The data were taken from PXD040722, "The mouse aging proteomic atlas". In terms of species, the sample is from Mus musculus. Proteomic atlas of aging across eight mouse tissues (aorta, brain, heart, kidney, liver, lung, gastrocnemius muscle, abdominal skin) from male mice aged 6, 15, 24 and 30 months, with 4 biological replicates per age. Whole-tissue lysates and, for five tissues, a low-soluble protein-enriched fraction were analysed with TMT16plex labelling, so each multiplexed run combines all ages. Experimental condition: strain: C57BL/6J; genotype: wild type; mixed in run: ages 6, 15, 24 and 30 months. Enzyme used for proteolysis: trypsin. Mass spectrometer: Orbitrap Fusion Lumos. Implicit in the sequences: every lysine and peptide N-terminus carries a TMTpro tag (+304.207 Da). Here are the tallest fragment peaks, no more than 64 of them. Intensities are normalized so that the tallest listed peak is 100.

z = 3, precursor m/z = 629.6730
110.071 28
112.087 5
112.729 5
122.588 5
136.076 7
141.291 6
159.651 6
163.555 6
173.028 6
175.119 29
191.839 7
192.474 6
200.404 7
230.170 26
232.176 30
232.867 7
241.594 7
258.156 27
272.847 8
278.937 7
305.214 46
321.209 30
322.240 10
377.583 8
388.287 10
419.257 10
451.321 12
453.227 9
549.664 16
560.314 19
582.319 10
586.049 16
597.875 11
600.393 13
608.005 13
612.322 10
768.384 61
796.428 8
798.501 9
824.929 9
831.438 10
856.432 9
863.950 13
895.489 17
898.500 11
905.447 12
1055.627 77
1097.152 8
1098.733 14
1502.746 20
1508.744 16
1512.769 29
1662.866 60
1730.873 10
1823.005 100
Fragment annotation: 110.07 is H immonium | 112.09 is R-NH3 immonium | 136.08 is Y immonium | 175.12 is y1 | 258.16 is y2-CH4SO | 305.21 is whole tag | 419.26 is b1 | 453.23 is b5 2+ | 560.31 is y6 2+ | 582.32 is b2 | 768.38 is b4 | 905.45 is b5 | 1055.63 is y6-CH4SO
Suggested sequence: NYADHVKEM(+15.99)R (98%)
Precursor mass error: +0.3 ppm
Intensity explained: 35%
Bond coverage: 5 of 9
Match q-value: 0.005
Taxon: Mus musculus
Observed mass: 1885.997 Da
Stretches of unproven order: A3-D4, V6-M9